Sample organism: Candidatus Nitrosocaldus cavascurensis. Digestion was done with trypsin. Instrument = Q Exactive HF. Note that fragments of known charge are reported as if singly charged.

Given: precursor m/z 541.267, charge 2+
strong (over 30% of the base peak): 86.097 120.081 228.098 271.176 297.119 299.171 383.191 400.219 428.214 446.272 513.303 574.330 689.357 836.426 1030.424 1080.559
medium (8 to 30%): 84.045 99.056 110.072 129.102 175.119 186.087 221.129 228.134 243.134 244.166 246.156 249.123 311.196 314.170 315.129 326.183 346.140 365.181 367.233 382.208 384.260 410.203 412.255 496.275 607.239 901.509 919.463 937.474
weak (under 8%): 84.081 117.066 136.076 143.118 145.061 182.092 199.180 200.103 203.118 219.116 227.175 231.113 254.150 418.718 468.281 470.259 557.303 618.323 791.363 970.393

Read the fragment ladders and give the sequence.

The precursor at m/z 541.267, charge 2+, has a neutral mass of 1080.519 Da.

y series, C-terminal end first, starting from the mass of water plus a proton (19.018):
y1 175.119: +156.101 = R
y2 246.156: +71.037 = A
y4 446.272: +200.116 = a gap, perhaps L/I + S, or T + V
y5 574.330: +128.058 = Q
y6 689.357: +115.027 = D
y7 836.426: +147.069 = F
y8 937.474: +101.048 = T
Subtracting the last y ion from MH+: 144.05 = a gap, perhaps G + S

Together the steps give [144.05 Da]TFDQ[200.116 Da]AR, with each open stretch written as its mass.

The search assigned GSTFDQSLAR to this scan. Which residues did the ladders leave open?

The gap of 144.05 is GS, calculated 144.053.
The gap of 200.116 is SL, calculated 200.116.
Whole peptide: calculated 1080.520 Da, measured 1080.519.

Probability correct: 99%
Fragment matches: 689.357: y6; 86.097: immonium L/I; 836.426: y7; 574.330: y5; 400.219: internal-QSLA; 446.272: y4; 228.098: b3-18; 120.081: immonium F; 410.203: y7-17^2+; 175.119: y1; 919.463: y8-18; 84.045: immonium Q-17; 937.474: y8; 246.156: y2; 557.303: y5-17; 145.061: b2; 418.718: y7^2+; 117.066: a2